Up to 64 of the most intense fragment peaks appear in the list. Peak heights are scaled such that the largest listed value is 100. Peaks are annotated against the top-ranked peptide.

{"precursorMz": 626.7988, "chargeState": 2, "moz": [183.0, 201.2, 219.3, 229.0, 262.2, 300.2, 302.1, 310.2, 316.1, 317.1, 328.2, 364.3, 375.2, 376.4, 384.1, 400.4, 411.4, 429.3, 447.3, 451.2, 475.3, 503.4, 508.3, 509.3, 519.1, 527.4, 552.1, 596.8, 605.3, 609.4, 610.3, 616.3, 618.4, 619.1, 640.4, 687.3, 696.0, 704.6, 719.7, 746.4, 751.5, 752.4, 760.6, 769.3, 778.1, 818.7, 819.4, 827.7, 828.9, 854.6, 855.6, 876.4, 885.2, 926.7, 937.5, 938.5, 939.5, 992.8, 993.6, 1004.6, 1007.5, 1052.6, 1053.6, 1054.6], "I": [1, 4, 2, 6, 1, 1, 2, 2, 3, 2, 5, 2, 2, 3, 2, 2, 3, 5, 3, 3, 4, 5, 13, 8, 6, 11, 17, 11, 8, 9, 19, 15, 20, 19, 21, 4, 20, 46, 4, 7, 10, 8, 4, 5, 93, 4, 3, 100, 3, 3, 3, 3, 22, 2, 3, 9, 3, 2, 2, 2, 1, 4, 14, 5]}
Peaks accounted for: 310.2 y2; 411.4 y3; 508.3 y4; 751.5 y6; 376.4 y6++; 937.5 y7; 1052.6 y8; 201.2 b2; 316.1 b3; 605.3 y5-NH3
Peptide call: SLDWENPTER[Label:13C(6)] [more likely than not]
Observed mass: 1251.583 Da

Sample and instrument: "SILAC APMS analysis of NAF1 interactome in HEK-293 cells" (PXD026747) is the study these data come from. Organism of origin: Homo sapiens. Affinity purification of GFP-tagged H/ACA RNP proteins (NAF1, NHP2, GAR1) from inducible HEK293 cells with SILAC labelling against control cells without the tagged protein. The aim is to map the interactome and the assembly intermediates of box H/ACA RNPs. The sample: strain: Flp-In T-REx 293; material: cells; time: 3 h induction. Protease: trypsin. Instrument | LTQ Orbitrap Elite. Fragment tolerance: 0.5 m/z.